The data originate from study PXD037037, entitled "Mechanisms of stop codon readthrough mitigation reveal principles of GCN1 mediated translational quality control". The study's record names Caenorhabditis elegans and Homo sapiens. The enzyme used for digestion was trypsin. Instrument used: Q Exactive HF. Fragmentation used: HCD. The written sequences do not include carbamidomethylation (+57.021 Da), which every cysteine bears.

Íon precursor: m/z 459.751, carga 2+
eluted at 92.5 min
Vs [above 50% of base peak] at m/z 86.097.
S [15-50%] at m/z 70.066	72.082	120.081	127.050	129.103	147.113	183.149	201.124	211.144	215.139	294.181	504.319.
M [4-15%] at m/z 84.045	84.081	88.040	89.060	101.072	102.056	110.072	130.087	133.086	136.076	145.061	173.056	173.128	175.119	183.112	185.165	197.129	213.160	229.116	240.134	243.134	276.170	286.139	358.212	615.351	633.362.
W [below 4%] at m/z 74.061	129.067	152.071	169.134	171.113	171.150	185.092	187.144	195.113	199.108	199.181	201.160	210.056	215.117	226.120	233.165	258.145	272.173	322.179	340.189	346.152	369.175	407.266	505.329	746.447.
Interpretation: GDLEPIFK, confident
Mods: none | Backbone bonds with an ion: 6 of 7 | Order not shown by the fragments: G1-D2
Matched peaks: P immonium at 70.066; E-H2O immonium at 84.045; K-NH3 immonium at 84.081; L/I immonium at 86.097; D immonium at 88.040; E immonium at 102.056; F immonium at 120.081; y1-H2O at 129.103; y1-NH3 at 130.087; a2 at 145.061; y1 at 147.113; b2 at 173.056; int PI-CO at 183.149; int DL-CO at 201.124; int PI at 211.144; int LE-CO at 215.139; int DL at 229.116; int LE at 243.134; a3 at 258.145; y2-H2O at 276.170; b3 at 286.139; y2 at 294.181; int LEP-H2O at 322.179; int LEP at 340.189; int PIF at 358.212; y3 at 407.266; y4 at 504.319; y5-H2O at 615.351; y5 at 633.362; y6 at 746.447